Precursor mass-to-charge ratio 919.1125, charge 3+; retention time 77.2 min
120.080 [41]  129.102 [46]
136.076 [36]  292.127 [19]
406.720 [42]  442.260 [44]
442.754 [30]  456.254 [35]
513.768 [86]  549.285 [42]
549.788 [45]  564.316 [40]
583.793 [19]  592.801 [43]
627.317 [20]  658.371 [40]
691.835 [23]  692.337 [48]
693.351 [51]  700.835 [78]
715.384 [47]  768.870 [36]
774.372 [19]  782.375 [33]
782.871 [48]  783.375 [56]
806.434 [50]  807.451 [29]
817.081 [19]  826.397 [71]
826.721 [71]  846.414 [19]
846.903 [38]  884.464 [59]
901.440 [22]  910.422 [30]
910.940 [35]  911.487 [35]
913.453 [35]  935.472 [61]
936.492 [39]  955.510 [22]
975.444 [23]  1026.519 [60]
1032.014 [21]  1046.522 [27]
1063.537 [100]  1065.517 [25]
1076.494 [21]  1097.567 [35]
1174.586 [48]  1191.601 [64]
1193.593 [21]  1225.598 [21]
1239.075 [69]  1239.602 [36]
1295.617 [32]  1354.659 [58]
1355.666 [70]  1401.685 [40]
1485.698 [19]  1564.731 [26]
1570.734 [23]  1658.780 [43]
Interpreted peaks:
- y8, 1063.537
- b10++, 513.768
- b14++, 700.835
- y10 isotope, 1355.666
- y9, 1191.601
- y7, 935.472
- b10, 1026.519
- y10, 1354.659
- b15++ 2nd isotope, 783.375
- y5, 693.351
- y6, 806.434
- y9-NH3, 1174.586
- b15++ isotope, 782.871
- b14-NH3++, 692.337
- b7, 715.384
- b11++ isotope, 549.788
- b12++, 592.801
- b8++, 406.720
- b11++, 549.285
- Imm-F, 120.080
- y4, 564.316
- b6, 658.371
- Imm-Y, 136.076
- b11, 1097.567
- b9++, 456.254
- b15++, 782.375
- b17++, 910.422
- y8-NH3, 1046.522
- y12, 1570.734
- b14-H2O++, 691.835
- b17-H2O++, 901.440
- b13-H2O++, 627.317
- int YQ, 292.127
- b12-H2O++, 583.793
- b16++, 846.414
Suggested sequence: KRQTSGGPVDASSEYQQELERELF via the M+1 peak
Probability: 0.90
Other candidates: none close
Calculated monoisotopic mass: 2753.3257 Da; Bond coverage: 14 of 23; Protein match: ATP synthase peripheral stalk subunit F6, mitochondrial (ATP5PF, P18859); Organism: Homo sapiens; Measured neutral mass: 2754.316 Da (M+1 peak); Order not fixed by the main ion series: K1-G6, S13-E14, R21-F24

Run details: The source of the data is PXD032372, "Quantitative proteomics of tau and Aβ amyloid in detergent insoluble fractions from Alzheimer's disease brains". Source organism: Homo sapiens. Protease: Lys-N. Fragmentation by HCD; spectra measured on Orbitrap Eclipse.